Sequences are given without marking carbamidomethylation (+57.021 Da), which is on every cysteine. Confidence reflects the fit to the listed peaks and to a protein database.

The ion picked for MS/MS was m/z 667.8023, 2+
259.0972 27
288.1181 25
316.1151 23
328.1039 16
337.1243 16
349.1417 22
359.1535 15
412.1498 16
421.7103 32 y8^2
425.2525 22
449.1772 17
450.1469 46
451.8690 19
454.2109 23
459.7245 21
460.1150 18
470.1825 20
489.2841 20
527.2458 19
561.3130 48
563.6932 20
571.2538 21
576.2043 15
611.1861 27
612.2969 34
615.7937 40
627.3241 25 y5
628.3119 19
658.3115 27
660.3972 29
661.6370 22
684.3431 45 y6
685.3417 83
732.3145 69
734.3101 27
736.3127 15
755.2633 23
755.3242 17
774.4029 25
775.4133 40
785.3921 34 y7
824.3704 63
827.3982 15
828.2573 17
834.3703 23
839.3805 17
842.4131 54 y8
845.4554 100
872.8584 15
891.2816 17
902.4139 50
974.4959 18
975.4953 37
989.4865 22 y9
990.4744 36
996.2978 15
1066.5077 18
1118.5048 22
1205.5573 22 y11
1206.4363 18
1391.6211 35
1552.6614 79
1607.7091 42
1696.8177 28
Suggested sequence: EESFGTGSDHIR
Confidence: 45%
Also possible: EESFGTGSDHLR, probability 45%
Leucine and isoleucine cannot be told apart here.

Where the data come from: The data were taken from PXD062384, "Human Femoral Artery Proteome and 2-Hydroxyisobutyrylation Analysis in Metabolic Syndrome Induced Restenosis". This sample is of Homo sapiens origin. Peptides were generated by digestion with trypsin. The peptides were measured on timsTOF Pro. The software merged each recognised isotope cluster into one peak at charge 1.